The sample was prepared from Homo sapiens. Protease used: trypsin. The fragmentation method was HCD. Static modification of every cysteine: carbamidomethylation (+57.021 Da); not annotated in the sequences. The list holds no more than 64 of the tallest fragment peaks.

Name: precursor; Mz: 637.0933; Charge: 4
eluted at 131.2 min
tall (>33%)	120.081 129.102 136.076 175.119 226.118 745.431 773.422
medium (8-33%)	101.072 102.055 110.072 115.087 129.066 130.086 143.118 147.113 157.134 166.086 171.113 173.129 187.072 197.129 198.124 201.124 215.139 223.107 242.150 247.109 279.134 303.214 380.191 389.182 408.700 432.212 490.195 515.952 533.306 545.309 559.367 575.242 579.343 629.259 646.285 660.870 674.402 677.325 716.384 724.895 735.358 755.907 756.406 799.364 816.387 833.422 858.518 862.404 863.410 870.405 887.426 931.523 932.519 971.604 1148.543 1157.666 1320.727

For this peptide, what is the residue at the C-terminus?
That is arginine (R).

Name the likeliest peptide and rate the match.
VM[Oxidation]ENVGLGALPQYGELLADKQKR (confident, 99%)

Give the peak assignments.
y1 = 175.119; y2 = 303.214; y4 = 559.367; y5 = 674.402; y6 = 745.431; y7 = 858.518; y8 = 971.604; y10 = 1157.666; y10(2+) = 579.343; y11 = 1320.727; y11(2+) = 660.870; y12(2+) = 724.895; y13(2+) = 773.422; y13(3+) = 515.952; b2 = 247.109; b4 = 490.195; b6 = 646.285; b8 = 816.387; b9 = 887.426; y12-NH3(2+) = 716.384; b6-NH3 = 629.259; b8-NH3 = 799.364; b9-NH3 = 870.405; GA internal = 129.066; GL-CO internal = 143.118; GL internal = 171.113; GE internal = 187.072; PQ-CO internal = 198.124; PQ internal = 226.118; LGA internal = 242.150; PQY internal = 389.182; PQYGE internal = 575.242; immonium Q = 101.072; immonium E = 102.055; immonium Y = 136.076

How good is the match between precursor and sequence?
Referenced to the computed m/z of 637.0915, the error is +2.8 ppm.